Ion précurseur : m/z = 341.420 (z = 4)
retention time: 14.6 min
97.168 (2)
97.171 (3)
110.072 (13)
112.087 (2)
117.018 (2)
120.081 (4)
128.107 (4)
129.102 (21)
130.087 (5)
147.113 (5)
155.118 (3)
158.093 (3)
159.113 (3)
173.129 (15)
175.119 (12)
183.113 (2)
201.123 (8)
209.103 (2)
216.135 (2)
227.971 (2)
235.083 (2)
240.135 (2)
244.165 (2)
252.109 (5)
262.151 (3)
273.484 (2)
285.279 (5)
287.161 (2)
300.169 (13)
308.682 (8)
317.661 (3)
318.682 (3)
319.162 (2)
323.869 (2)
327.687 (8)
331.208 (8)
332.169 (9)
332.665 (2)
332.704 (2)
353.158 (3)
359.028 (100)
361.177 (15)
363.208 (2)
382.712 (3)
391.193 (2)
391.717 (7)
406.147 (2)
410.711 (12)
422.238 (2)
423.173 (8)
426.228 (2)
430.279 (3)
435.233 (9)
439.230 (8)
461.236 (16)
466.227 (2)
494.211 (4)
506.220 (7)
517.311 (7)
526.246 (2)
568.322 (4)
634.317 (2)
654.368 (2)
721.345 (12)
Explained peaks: y1 at 175.119 | y3 at 331.208 | y4 at 430.279 | y5 at 517.311 | y6 at 654.368 | y6(2+) at 327.687 | y7(2+) at 363.208 | y8(2+) at 391.717 | y9(2+) at 435.233 | b2 at 252.109 | b5 at 423.173 | b6 at 494.211 | y1-NH3 at 158.093 | y6-H2O(2+) at 318.682 | y8-H2O(2+) at 382.712 | y9-H2O(2+) at 426.228 | b2-NH3 at 235.083 | b5-NH3 at 406.147 | int SGAH at 353.158 | Imm-H at 110.072 | Imm-R-NH3 at 112.087
Ranking:
* NHGGGASGAHSVGVR, probability 0.99
Mods: none | Formula: C54H87N23O19 | Explained intensity: 25% | Backbone bonds with an ion: 10 of 14 | Neutral mass: 1361.651 Da

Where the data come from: The sample material stems from Drosophila melanogaster. Sample details: strain: S2R+; material: cells; genotype: control knockdown (lacZ dsRNA). The peptides come from proteins digested with trypsin. The peptide ions were fragmented by HCD; the mass spectrometer was Q Exactive Plus.